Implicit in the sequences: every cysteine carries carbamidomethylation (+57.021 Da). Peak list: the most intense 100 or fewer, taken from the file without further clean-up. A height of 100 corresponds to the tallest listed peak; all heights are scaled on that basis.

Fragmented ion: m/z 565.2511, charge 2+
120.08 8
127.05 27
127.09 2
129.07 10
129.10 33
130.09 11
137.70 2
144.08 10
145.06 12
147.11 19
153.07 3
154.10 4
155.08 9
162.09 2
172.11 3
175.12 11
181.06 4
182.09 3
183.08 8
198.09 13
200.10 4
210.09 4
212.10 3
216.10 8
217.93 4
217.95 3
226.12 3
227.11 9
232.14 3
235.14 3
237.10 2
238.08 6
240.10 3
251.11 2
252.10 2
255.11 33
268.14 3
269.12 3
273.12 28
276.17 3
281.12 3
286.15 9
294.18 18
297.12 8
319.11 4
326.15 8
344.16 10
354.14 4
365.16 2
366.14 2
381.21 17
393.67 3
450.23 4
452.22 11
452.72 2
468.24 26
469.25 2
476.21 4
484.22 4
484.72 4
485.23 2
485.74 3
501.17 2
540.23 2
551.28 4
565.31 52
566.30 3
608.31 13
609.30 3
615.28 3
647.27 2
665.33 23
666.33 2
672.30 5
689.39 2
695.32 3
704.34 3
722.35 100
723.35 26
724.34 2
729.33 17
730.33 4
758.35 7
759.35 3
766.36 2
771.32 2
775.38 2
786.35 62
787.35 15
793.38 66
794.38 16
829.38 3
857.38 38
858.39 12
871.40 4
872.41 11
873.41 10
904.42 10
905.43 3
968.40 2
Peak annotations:
120.08,Imm-F
127.05,b2-H2O
129.07,internal AG
129.10,y1-H2O
130.09,y1-NH3
145.06,b2
147.11,y1
172.11,internal QA-CO
198.09,internal SQ-H2O
200.10,internal QA
216.10,internal SQ
255.11,b3-H2O
273.12,b3
276.17,y2-H2O
294.18,y2
319.11,internal GGGM[+15.9949]
326.15,b4-H2O
344.16,b4
365.16,y7^2
381.21,y3
393.67,y8^2
450.23,y4-H2O
468.24,y4
469.25,y4 13C
484.22,y10-H2O^2
484.72,y10-H2O^2 13C
551.28,y5-CH4SO
608.31,y6-CH4SO
615.28,y5
665.33,y7-CH4SO
666.33,y7-CH4SO 13C
672.30,y6
722.35,y8-CH4SO
723.35,y8-CH4SO 13C
729.33,y7
730.33,y7 13C
786.35,y8
787.35,y8 13C
793.38,y9-CH4SO
794.38,y9-CH4SO 13C
857.38,y9
858.39,y9 13C
968.40,y10-NH3
Sequence: GSQAGGGM[+15.9949]SSFK
ID confidence: almost certain, 99%
Intensity explained: 71%
Backbone bonds with an ion: 10 of 11
From protein: Seminal vesicle secretory protein 5 (Svs5, P30933)
Position in protein: 102-113
Organism: Mus musculus

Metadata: Sample organism: Mus musculus. Recorded for this sample: material: prostate; treatment: untreated; time: 8 weeks. Enzymatic digestion was performed using trypsin. These are HCD spectra acquired on Q Exactive.